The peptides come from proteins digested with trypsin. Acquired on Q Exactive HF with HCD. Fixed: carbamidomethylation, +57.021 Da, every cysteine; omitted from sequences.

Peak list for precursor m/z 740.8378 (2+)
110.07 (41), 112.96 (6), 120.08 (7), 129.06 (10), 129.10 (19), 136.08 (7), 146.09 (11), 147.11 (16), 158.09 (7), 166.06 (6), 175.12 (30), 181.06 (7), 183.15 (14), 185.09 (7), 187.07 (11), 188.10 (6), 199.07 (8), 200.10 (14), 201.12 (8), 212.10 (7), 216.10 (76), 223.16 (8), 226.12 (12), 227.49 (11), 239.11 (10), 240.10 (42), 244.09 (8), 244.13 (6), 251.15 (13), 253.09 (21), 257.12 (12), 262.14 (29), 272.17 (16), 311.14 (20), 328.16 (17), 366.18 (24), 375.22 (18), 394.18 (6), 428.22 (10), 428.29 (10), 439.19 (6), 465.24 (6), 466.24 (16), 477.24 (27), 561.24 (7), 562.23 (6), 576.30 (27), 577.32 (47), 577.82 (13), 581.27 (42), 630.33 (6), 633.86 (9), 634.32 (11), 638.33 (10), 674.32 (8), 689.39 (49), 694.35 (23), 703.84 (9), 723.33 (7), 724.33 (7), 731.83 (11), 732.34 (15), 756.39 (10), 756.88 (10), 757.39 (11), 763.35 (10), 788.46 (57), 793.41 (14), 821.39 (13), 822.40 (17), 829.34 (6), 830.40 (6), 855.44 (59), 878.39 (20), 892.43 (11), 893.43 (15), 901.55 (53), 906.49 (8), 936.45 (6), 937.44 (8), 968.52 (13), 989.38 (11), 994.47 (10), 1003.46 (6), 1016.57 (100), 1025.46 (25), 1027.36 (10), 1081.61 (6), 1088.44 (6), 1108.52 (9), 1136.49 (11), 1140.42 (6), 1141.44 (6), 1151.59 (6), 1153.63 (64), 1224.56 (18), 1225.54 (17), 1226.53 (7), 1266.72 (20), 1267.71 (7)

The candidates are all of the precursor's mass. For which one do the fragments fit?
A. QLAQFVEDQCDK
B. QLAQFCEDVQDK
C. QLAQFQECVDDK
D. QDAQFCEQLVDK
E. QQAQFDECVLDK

QQAQFDECVLDK, listed as E. How many b and y ions does each candidate match? 2 for A, 2 for B, 2 for C, 3 for D and 10 for E.

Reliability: firm
Peak annotations: [(147.11, "y1+"), (262.14, "y2+"), (375.22, "y3+"), (634.32, "y5+"), (763.35, "y6+"), (878.39, "y7+"), (1025.46, "y8+"), (1224.56, "y10+"), (257.12, "b2+"), (328.16, "b3+"), (129.10, "y1-H2O+"), (244.13, "y2-H2O+"), (1136.49, "y9-NH3+"), (239.11, "b2-H2O+"), (240.10, "b2-NH3+"), (311.14, "b3-NH3+"), (439.19, "b4-NH3+"), (829.34, "b7-H2O+"), (989.38, "b8-H2O+"), (1088.44, "b9-H2O+"), (731.83, "prec-H2O++"), (732.34, "prec-NH3++"), (120.08, "Imm-F")]